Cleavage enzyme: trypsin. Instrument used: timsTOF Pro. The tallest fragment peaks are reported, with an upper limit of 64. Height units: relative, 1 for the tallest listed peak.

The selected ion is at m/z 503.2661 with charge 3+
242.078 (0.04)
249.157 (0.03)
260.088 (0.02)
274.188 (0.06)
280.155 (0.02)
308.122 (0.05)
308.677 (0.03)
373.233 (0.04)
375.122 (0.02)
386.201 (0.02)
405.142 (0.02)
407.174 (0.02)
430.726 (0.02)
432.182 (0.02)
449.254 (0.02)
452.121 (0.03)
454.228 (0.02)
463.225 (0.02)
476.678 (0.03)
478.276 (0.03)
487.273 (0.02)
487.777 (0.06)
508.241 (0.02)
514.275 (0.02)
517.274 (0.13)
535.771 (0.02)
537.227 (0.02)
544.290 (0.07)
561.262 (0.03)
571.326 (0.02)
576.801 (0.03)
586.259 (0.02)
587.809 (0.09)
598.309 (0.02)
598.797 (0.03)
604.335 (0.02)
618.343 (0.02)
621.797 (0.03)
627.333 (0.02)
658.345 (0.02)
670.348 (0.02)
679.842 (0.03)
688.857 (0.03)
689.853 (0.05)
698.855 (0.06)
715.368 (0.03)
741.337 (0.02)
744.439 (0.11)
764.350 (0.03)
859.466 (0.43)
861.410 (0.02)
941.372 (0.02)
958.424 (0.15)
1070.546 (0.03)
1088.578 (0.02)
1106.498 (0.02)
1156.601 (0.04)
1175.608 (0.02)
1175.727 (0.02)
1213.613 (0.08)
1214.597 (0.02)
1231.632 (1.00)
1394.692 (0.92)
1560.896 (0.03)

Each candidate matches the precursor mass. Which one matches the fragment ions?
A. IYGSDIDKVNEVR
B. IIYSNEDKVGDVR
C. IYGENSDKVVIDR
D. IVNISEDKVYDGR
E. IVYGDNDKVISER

The answer is A. Matched b and y fragment ions: 10 for A, 2 for B, 4 for C, 1 for D and 1 for E.

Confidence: 99%
Identified fragments:
m/z 1231.632: y11
m/z 1394.692: y12
m/z 859.466: y7
m/z 517.274: y4
m/z 744.439: y6
m/z 587.809: y10++
m/z 1213.613: y11-H2O
m/z 544.290: y9++
m/z 274.188: y2
m/z 242.078: GSD-H2O internal
m/z 1156.601: y10-H2O
m/z 1070.546: y9-NH3
m/z 764.350: b7
m/z 308.677: y5++
m/z 1214.597: y11-NH3
m/z 260.088: GSD internal
m/z 386.201: y3-NH3